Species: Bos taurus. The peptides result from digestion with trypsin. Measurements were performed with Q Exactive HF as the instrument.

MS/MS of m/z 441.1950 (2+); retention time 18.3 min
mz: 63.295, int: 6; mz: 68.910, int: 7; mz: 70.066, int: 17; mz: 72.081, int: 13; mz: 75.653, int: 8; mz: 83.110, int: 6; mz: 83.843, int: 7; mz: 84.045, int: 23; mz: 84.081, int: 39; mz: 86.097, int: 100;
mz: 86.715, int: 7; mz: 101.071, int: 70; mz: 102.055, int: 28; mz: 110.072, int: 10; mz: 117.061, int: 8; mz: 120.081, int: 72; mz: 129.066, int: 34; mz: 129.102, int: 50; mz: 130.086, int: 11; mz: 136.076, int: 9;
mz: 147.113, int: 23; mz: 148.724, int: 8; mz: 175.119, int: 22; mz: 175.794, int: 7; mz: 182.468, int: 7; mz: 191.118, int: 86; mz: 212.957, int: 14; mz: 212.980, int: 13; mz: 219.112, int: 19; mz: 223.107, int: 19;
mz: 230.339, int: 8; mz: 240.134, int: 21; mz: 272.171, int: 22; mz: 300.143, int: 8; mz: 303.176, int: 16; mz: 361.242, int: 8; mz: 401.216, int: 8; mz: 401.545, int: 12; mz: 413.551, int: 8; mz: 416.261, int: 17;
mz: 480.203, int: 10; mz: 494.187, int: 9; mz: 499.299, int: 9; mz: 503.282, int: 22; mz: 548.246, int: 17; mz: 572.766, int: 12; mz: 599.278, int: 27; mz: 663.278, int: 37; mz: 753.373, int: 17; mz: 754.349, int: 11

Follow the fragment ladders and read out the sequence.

The precursor's neutral mass is 880.375 Da, given m/z 441.1950 and charge 2+.

y series read C-terminus first; origin at water plus a proton (19.018):
y1 175.119: +156.101 = R
y2 272.171: +97.052 = P
y3 401.216: +129.045 = E
y4 548.246: +147.030 = M(+15.99)
y5 663.278: +115.032 = D
Last y ion to whole peptide (MH+): 218.10 = a gap consistent with A + F

Combined: (218.10 Da)DM[Oxidation]EPR. These steps give only the mass of each gap.

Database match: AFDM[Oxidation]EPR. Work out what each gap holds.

AF weighs 218.106, for the gap of 218.10.
The whole peptide comes to 880.375 Da, against 880.375 measured.

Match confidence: very high
Matched peaks: 70.07 [Imm-P]; 84.05 [Imm-E-H2O]; 102.06 [Imm-E]; 120.08 [Imm-F]; 175.12 [y1]; 191.12 [a2]; 219.11 [b2]; 272.17 [y2]; 401.22 [y3]; 548.25 [y4]; 599.28 [y5-CH4SO]; 663.28 [y5]